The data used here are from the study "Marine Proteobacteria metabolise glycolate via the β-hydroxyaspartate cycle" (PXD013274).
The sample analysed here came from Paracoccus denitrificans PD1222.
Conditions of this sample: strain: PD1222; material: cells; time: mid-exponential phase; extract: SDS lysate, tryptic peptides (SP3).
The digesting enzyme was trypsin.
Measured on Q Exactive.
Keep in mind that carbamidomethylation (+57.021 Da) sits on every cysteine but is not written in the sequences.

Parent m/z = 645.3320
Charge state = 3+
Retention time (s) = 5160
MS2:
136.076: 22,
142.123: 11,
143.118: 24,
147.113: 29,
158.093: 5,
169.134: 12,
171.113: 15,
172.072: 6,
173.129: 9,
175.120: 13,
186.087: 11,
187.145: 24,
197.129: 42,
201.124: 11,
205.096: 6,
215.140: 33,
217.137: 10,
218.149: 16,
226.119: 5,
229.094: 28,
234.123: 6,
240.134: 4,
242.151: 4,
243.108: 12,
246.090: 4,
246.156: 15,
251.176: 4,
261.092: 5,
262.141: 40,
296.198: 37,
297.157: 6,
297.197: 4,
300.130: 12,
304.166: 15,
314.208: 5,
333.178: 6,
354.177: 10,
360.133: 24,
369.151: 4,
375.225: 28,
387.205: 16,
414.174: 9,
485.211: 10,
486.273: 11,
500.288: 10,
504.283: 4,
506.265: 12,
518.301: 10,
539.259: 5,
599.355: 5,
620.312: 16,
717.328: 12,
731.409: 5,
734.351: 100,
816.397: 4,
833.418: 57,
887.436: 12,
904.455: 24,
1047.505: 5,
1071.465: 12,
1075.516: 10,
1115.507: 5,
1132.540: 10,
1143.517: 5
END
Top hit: ITVFGVGGAGGNAVNNMIDK - 99%
Mods: none
Monoisotopic mass: 1932.9727 Da
Explained intensity: 75%
Organism: Paracoccus denitrificans
Residues whose order the peaks leave open: I1-T2, F4-G5, V6-G8, G11-N12
Peak annotations: 147.113 -> y1; 262.141 -> y2; 375.225 -> y3; 506.265 -> y4; 620.312 -> y5; 734.351 -> y6; 833.418 -> y7; 904.455 -> y8; 1075.516 -> y10; 1132.540 -> y11; 215.140 -> b2; 314.208 -> b3; 518.301 -> b5; 731.409 -> b8; 717.328 -> y6-NH3; 816.397 -> y7-NH3; 887.436 -> y8-NH3; 1115.507 -> y11-NH3; 197.129 -> b2-H2O; 296.198 -> b3-H2O; 500.288 -> b5-H2O; 599.355 -> b6-H2O; 187.145 -> a2; 143.118 -> internal AV-CO; 158.093 -> internal NA-CO; 171.113 -> internal AV; 172.072 -> internal GN; 173.129 -> internal TV-CO; 186.087 -> internal NA; 201.124 -> internal TV; 205.096 -> internal FG; 229.094 -> internal NN; 243.108 -> internal GNA; 246.090 -> internal NM; 300.130 -> internal AGGN; 304.166 -> internal VFG; 360.133 -> internal NNM